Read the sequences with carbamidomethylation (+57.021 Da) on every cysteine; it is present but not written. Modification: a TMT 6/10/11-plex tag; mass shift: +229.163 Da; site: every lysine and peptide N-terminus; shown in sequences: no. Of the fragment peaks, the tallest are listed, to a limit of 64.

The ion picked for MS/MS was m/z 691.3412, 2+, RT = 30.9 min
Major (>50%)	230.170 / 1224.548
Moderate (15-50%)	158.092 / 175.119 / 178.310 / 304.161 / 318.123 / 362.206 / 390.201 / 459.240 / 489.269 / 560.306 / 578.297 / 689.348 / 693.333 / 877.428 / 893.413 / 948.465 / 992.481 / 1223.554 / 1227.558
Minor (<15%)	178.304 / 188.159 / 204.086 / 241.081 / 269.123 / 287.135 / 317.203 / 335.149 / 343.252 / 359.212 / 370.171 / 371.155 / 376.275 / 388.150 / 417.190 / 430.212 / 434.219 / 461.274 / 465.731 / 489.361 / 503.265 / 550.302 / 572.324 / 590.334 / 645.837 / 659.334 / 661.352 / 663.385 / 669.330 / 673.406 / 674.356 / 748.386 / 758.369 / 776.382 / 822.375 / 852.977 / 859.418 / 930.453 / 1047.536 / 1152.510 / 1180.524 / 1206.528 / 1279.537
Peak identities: y1 +R (175.119), y2 +C (335.149), y3 +V (434.219), y6 +STA (693.333), y7 +E (822.375), y8 +A (893.413), y9 +V (992.481), b1 +C (390.201), b2 +V (489.269), b3 +A (560.306), b4 +E (689.348), b5 +S (776.382), b6 +T (877.428), b7 +A (948.465), b8 +V (1047.536), y1-NH3 (158.092), y2-NH3 (318.123), y3-NH3 (417.190), b5-H2O (758.369), b6-H2O (859.418), b7-H2O (930.453), a1 (362.206), a2 (461.274), a4 (661.352), a5 (748.386), cleaved tag (230.170)
Shortlist:
  CVAESTAVCR, 99%
Mods: only the fixed ones
Error: -1.0 ppm
Bonds covered: 9 of 9
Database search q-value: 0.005
Species: Mus musculus
Precursor neutral mass: 1380.668 Da

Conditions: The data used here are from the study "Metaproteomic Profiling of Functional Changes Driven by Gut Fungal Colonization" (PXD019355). The sample was obtained from Mus musculus. Sample conditions: material: jejunal tissue. The digestion used trypsin. Acquired on Orbitrap Fusion Lumos with HCD.